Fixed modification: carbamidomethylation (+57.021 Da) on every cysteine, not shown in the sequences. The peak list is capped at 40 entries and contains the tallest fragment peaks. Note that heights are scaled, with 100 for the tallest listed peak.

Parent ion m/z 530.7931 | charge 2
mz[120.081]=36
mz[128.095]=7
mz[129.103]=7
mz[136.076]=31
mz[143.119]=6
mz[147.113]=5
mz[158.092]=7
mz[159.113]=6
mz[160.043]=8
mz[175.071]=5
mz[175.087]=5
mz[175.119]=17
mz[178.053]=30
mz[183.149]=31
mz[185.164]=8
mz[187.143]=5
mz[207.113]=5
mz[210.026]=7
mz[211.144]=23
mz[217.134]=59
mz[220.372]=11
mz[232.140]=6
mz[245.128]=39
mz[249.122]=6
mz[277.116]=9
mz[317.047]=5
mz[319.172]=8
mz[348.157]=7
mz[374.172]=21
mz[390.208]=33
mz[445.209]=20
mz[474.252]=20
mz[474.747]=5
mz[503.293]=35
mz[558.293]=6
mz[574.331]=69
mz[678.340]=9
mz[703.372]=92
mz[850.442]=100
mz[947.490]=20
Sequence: LPFEAIASGR [low]; LPFEALASGR [low]
The I/L forms fit the peaks equally well.
Annotation for the first candidate: y1 175.119, y2 232.140, y3 319.172, y4 390.208, y5 503.293, y6 574.331, y7 703.372, y8 850.442, y9 947.490, y9^2 474.252, b2 211.144, b5 558.293, y1-NH3 158.092, a2 183.149, internal PF-CO 217.134, internal PF 245.128, internal FE-CO 249.122, internal FE 277.116, internal FEA 348.157, internal PFE 374.172, internal PFEA 445.209, imm(F) 120.081

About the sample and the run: Peptides were produced with trypsin as the protease. Measured on Orbitrap Fusion. The software merged each recognised isotope cluster into one peak at charge 1.